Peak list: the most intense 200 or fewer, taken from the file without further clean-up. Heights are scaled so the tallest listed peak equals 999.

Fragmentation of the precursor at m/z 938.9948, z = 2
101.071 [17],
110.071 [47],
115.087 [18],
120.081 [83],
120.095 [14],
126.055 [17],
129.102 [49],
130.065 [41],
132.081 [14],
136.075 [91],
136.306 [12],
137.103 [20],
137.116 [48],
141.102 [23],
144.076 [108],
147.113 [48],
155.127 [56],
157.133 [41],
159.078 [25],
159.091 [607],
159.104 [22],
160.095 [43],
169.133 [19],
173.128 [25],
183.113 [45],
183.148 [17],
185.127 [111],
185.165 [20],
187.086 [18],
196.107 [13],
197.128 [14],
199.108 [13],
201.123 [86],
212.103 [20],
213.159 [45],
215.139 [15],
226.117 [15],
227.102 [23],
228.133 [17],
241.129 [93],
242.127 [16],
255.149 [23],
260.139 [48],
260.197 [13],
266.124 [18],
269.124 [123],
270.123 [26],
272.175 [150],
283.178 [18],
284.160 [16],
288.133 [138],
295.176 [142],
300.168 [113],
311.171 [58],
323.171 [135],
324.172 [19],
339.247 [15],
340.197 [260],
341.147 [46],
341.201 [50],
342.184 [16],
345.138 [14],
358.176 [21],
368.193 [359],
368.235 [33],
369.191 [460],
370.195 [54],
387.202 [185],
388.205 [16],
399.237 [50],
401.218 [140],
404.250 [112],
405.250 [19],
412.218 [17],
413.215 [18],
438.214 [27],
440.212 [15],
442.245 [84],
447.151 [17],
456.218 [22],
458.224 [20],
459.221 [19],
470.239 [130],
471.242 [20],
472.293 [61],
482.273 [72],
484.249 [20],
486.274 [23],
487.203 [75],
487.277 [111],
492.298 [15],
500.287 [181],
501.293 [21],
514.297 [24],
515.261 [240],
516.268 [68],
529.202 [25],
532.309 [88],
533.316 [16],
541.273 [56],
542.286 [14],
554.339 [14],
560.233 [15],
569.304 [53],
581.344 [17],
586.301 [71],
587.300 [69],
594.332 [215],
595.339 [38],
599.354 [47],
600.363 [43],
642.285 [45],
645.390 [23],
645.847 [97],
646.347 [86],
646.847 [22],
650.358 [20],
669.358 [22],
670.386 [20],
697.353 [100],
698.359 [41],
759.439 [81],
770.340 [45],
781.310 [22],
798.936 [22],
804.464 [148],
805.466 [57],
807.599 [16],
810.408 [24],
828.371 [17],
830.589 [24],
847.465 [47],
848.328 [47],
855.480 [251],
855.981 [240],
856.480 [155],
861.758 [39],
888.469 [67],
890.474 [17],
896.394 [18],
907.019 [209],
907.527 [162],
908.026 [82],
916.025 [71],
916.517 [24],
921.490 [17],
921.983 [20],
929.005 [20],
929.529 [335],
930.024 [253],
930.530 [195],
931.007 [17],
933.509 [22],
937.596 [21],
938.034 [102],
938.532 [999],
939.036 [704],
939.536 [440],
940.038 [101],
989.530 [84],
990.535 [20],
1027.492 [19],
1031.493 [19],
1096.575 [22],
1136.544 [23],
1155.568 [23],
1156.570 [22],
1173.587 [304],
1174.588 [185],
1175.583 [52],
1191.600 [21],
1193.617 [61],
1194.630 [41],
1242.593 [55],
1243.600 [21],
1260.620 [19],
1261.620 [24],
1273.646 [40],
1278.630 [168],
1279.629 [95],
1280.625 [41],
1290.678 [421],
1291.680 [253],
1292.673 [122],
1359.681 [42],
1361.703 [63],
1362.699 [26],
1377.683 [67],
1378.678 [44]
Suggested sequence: VTWLVSW[Oxidation]TENIQGSIK - 90%
Mods: oxidation on W7
Elemental formula: C86H133N21O26
Theoretical neutral mass: 1875.9731 Da
Error: +1.1 ppm
Explained intensity: 25%
Backbone bonds with an ion: 12 of 15
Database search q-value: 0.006
Protein's organism: Homo sapiens
Order not shown by the fragments: V1-T2, T8-E9, G13-S14
Peak identities: [(147.113, "y1"), (260.197, "y2"), (404.250, "y4"), (532.309, "y5"), (645.390, "y6"), (759.439, "y7"), (989.530, "y9"), (1191.600, "y10"), (1278.630, "y11"), (201.123, "b2"), (387.202, "b3"), (500.287, "b4"), (599.354, "b5"), (129.102, "y1-H2O"), (514.297, "y5-H2O"), (1173.587, "y10-H2O"), (1260.620, "y11-H2O"), (1359.681, "y12-H2O"), (183.113, "b2-H2O"), (369.191, "b3-H2O"), (482.273, "b4-H2O"), (581.344, "b5-H2O"), (173.128, "a2"), (472.293, "a4"), (345.138, "int(TEN)"), (399.237, "int(WLV)"), (401.218, "int(TWL)"), (413.215, "int(NIQG)"), (458.224, "int(TENI)"), (486.274, "int(WLVS)"), (101.071, "imm Q"), (159.091, "imm W"), (160.095, "imm W 13C"), (370.195, "b3-H2O 13C"), (388.205, "b3 13C"), (405.250, "y4 13C"), (501.293, "b4 13C"), (533.316, "y5 13C"), (990.535, "y9 13C"), (1174.588, "y10-H2O 13C"), (1175.583, "y10-H2O 13C2"), (1261.620, "y11-H2O 13C"), (1279.629, "y11 13C"), (1280.625, "y11 13C2")]

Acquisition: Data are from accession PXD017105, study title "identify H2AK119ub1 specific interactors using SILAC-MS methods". Sample: Homo sapiens. The sample: strain: HEK293T; material: nuclear extract pull-down; extract: mononucleosome pull-down, in-gel digest; bait: H2AK119ub1 mononucleosome and unmodified H2A mononucleosome mixed. Cleaved with trypsin. Fragmentation was carried out by HCD, with Q Exactive as the instrument.